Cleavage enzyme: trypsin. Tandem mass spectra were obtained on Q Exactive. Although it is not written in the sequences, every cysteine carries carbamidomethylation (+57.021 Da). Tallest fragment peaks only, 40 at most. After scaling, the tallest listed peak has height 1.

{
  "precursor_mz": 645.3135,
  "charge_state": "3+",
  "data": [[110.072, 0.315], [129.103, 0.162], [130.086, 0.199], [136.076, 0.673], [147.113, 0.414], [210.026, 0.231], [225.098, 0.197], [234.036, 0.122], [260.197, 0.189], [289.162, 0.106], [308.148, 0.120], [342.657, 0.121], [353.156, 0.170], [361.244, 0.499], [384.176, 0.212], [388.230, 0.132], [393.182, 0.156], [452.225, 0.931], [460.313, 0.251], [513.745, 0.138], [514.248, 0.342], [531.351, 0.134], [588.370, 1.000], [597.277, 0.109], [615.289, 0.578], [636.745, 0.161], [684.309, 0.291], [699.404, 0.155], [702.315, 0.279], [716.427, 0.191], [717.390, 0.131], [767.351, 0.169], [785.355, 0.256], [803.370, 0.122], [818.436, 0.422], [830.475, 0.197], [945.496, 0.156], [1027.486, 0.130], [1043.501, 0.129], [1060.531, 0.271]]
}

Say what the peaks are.
147.113 is y1 +K, 260.197 is y2 +I, 361.244 is y3 +T, 460.313 is y4 +V, 531.351 is y5 +A, 588.370 is y6 +G, 716.427 is y7 +Q, 830.475 is y8 +N, 945.496 is y9 +D, 1060.531 is y10 +D, 225.098 is b2 +HS, 353.156 is b3 +Q, 452.225 is b4 +V, 615.289 is b5 +Y, 308.148 is b5++, 702.315 is b6 +S, 803.370 is b7 +T, 129.103 is y1-H2O, 130.086 is y1-NH3, 699.404 is y7-NH3, 1043.501 is y10-NH3, 597.277 is b5-H2O, 684.309 is b6-H2O, 342.657 is b6-H2O++, 785.355 is b7-H2O, 393.182 is b7-H2O++, 110.072 is imm(H), 136.076 is imm(Y)

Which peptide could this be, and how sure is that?
HSQVYSTADDNQGAVTIK
Match confidence: 99%

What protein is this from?
Chaperone protein DnaK (dnaK, Q2SYZ4, Burkholderia thailandensis), residues 423 to 440.

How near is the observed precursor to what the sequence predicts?
The calculated m/z is 645.3132, so the error is +0.5 ppm.